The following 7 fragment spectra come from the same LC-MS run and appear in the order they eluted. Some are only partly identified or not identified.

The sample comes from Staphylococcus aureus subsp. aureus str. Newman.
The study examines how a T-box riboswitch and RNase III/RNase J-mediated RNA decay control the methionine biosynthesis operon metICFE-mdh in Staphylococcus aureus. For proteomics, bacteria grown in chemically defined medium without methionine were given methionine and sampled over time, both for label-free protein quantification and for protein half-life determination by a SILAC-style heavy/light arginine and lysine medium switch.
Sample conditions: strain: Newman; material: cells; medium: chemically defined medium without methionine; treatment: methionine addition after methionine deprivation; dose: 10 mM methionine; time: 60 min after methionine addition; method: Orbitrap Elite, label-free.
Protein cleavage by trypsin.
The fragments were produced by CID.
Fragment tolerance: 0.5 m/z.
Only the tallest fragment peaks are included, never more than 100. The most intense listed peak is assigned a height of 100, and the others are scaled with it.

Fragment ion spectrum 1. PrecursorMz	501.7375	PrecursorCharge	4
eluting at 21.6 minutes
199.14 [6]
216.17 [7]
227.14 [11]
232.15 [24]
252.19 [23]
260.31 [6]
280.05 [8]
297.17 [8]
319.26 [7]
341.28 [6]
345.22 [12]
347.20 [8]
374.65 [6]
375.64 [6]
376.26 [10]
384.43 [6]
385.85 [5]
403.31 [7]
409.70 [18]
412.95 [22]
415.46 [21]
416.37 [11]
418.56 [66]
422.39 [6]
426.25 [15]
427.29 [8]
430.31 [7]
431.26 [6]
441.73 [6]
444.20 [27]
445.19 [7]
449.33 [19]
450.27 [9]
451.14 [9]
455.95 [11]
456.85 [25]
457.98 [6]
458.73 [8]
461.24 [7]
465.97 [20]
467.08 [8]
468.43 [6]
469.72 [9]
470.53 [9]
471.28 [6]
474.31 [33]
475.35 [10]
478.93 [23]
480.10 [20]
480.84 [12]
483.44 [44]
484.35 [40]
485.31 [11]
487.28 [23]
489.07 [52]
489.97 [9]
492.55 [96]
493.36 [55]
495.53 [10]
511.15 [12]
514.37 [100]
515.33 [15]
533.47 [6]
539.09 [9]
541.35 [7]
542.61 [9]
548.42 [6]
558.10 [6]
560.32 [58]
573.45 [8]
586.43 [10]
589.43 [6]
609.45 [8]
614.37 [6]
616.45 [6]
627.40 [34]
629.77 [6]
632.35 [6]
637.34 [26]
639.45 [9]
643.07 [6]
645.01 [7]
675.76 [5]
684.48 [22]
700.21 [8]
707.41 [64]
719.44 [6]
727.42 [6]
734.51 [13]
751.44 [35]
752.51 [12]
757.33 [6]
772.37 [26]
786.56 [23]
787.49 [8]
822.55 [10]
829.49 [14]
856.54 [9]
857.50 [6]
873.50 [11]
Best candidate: no reliable match
Neutral mass: 2002.921 Da

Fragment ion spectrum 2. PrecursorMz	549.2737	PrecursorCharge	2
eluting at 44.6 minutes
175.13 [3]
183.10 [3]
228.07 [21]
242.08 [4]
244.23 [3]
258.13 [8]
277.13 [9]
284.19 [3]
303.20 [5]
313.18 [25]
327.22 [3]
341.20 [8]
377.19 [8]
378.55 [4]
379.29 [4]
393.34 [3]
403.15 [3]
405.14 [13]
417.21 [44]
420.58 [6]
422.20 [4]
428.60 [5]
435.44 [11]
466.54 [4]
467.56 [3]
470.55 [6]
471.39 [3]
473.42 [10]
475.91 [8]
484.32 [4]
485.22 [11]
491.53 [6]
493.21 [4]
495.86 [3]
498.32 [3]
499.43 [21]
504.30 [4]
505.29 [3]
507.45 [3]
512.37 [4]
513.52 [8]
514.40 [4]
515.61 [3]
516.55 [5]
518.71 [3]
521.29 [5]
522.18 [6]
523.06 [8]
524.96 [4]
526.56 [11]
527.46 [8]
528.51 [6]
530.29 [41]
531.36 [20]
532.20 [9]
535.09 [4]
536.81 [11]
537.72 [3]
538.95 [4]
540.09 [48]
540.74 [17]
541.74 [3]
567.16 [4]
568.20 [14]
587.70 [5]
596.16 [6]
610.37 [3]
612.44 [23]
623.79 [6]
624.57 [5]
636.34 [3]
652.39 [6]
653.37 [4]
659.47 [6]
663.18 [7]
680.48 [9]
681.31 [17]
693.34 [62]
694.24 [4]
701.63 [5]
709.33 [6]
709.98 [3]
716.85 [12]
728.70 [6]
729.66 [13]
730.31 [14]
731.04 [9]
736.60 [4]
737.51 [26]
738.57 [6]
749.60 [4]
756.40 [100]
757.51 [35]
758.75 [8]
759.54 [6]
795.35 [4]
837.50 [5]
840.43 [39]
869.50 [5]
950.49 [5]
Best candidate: AGQ[+0.9840]FYINQR
How sure: very strong, 98%
Neutral mass: 1096.533 Da
Labelled peaks: [(175.13, "y1"), (258.13, "b3"), (303.20, "y2"), (405.14, "b4"), (417.21, "y3"), (485.22, "y7^2"), (530.29, "y4"), (540.09, "prec-18^2"), (568.20, "b5"), (681.31, "b6"), (693.34, "y5"), (694.24, "y5+i"), (795.35, "b7"), (840.43, "y6")]

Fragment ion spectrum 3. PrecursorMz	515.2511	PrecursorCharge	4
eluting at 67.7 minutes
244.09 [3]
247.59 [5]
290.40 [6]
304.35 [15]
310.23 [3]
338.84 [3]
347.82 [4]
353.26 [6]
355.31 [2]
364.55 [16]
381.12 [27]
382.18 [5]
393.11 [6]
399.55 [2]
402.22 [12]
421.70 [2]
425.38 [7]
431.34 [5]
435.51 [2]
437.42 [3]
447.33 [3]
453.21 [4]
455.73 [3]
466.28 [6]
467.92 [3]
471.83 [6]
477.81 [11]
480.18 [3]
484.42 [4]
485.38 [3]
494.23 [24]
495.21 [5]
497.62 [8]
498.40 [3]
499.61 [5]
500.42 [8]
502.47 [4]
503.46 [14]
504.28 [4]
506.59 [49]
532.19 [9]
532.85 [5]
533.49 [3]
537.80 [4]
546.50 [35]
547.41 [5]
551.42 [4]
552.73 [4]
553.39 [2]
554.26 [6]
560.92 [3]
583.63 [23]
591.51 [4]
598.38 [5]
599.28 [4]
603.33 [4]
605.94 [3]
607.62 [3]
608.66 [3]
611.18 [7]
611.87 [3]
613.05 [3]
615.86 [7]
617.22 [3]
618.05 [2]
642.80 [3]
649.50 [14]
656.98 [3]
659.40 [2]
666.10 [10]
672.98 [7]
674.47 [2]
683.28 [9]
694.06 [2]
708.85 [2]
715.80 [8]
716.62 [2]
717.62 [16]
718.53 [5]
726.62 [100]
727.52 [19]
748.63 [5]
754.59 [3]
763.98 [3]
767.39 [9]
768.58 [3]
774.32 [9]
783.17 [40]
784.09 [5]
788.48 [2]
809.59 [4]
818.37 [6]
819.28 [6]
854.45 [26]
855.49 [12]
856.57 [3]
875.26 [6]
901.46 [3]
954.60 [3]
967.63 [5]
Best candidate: no reliable match
Neutral mass: 2056.975 Da

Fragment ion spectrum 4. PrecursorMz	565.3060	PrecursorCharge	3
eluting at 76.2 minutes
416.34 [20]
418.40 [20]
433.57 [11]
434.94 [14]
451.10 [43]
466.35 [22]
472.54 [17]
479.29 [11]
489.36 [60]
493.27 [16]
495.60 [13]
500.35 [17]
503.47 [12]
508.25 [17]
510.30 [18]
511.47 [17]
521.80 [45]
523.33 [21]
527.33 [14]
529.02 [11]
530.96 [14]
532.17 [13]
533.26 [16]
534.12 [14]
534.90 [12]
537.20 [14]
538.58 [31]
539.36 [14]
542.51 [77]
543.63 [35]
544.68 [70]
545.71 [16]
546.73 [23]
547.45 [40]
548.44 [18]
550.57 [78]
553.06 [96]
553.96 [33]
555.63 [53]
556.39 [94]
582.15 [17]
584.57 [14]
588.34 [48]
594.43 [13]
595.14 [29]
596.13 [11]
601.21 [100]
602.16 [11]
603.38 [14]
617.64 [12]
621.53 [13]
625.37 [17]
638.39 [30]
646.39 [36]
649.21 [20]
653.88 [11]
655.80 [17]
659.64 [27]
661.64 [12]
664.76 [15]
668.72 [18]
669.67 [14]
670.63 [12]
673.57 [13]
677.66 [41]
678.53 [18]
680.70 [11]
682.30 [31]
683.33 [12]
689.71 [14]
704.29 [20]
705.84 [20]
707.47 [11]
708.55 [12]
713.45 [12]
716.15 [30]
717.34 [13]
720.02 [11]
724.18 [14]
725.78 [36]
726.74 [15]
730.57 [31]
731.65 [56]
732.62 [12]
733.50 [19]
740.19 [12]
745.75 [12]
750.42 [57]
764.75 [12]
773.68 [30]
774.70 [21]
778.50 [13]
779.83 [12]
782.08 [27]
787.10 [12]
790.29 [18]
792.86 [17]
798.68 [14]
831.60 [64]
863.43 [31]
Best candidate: KTEIDYIN[+0.9840]GAVATLGK
How sure: strong, 95%
Neutral mass: 1692.896 Da
Labelled peaks: [(416.34, "y9^2"), (418.40, "y4"), (489.36, "y5"), (588.34, "y6"), (750.42, "b6"), (831.60, "y9"), (863.43, "b7")]

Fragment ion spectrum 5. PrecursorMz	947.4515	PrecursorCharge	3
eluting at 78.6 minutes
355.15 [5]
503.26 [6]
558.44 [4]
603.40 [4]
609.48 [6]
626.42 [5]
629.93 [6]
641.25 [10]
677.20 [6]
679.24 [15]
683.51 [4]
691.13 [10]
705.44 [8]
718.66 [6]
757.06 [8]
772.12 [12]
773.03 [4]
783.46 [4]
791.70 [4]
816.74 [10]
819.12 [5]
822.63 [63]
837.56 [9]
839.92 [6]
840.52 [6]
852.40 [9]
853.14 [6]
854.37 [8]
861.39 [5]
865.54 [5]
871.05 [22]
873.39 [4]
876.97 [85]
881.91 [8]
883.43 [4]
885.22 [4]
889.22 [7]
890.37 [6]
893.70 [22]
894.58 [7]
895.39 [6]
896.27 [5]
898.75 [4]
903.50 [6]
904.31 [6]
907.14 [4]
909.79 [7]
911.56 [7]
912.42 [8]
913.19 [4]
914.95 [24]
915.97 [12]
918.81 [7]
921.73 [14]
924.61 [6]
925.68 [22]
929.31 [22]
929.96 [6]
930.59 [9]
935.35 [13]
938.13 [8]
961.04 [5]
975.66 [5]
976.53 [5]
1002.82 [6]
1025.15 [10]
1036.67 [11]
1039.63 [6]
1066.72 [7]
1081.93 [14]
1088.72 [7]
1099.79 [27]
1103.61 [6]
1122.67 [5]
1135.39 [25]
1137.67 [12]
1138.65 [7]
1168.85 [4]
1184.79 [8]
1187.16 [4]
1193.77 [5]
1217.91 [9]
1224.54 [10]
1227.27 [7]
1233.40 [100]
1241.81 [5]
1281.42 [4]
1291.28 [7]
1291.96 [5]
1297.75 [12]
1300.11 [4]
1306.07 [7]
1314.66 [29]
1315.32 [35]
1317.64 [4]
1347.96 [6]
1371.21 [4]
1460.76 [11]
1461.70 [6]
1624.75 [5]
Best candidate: VIYPVAH[+57.0215]GEGHYYC[+57.0215]TDEIYQQLK
How sure: weak, 50%
Competing matches: VIYPVAHGEGH[+57.0215]YYC[+57.0215]TDEIYQQLK (very weak, 25%); none of these (very weak, 25%)
The fragments leave the site open.
Neutral mass: 2839.333 Da
Labelled peaks, taking the likeliest candidate: [(609.48, "b11^2"), (691.13, "b12^2"), (822.63, "y20^3"), (837.56, "b7"), (852.40, "b14^2"), (876.97, "y21^3"), (921.73, "y7"), (1025.15, "b17^2"), (1036.67, "y8"), (1081.93, "b18^2"), (1099.79, "y17^2"), (1135.39, "y18^2"), (1137.67, "y9"), (1138.65, "y9+i"), (1184.79, "y19^2"), (1227.27, "b20^2"), (1233.40, "y20^2"), (1291.28, "b21^2"), (1297.75, "y10"), (1314.66, "y21^2"), (1371.21, "y22^2"), (1460.76, "y11"), (1461.70, "y11+i")]

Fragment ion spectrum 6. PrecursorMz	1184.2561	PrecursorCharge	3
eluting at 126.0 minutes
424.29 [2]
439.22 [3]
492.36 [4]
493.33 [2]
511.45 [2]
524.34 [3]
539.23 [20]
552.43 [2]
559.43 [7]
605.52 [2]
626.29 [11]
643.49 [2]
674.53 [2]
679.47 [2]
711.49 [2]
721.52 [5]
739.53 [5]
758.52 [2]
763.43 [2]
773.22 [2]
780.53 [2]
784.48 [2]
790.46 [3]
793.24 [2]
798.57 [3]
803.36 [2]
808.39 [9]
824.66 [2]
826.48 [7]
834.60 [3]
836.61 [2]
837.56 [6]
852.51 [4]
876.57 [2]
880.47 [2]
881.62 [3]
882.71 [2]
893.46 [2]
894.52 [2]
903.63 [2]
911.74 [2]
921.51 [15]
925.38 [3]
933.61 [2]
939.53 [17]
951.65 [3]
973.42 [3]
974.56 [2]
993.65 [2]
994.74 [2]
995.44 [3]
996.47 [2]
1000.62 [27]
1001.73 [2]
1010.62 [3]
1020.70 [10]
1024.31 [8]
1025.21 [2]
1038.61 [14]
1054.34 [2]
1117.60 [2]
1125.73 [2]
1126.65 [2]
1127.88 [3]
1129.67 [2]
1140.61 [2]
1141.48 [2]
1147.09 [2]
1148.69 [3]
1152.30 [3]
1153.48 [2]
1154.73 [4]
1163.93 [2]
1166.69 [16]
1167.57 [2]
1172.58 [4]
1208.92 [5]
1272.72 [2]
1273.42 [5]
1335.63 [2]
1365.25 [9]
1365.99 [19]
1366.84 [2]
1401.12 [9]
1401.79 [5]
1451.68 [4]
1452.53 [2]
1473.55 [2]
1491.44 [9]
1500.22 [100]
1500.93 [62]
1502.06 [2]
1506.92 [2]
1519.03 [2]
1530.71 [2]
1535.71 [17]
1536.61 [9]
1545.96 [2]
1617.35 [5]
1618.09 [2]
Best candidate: LGFYAPTAGQEASQLASQ[+0.9840]YALEKEDYILPGYR
How sure: weak, 60%
Competing matches: none of these (weak, 40%)
Neutral mass: 3549.746 Da
Labelled peaks: [(492.36, "y4"), (552.43, "b5"), (881.62, "y7"), (882.71, "y7+i"), (973.42, "y16^2"), (1117.60, "b11-18"), (1129.67, "y19^2"), (1208.92, "y21^2"), (1273.42, "y22^2"), (1365.99, "y24^2"), (1401.12, "y25^2"), (1451.68, "y26^2"), (1491.44, "y27-18^2"), (1500.22, "y27^2"), (1535.71, "y28^2"), (1617.35, "y29^2")]

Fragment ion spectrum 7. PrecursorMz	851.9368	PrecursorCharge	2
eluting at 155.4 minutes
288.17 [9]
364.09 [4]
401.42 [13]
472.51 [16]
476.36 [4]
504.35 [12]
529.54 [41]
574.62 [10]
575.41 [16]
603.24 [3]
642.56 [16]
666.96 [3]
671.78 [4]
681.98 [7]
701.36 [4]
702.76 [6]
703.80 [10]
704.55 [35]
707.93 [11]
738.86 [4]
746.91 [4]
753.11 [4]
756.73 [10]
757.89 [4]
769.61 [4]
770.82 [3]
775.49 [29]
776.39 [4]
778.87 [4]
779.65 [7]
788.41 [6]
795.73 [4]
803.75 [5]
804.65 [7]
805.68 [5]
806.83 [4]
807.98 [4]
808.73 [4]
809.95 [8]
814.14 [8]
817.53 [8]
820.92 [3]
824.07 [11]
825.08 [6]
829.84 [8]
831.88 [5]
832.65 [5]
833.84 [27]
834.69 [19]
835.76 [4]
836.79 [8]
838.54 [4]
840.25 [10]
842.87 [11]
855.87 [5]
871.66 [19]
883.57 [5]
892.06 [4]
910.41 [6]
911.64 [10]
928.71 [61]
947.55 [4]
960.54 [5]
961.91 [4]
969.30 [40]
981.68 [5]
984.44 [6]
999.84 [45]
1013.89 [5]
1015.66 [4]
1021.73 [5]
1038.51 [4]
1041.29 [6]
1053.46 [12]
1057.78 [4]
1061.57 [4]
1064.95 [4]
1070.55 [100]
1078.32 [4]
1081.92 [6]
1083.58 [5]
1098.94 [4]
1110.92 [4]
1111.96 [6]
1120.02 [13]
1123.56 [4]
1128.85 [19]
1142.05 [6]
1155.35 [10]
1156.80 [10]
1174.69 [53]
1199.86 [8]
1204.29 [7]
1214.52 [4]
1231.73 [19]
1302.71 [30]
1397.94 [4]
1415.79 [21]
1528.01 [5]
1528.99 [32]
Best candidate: no reliable match
Neutral mass: 1701.859 Da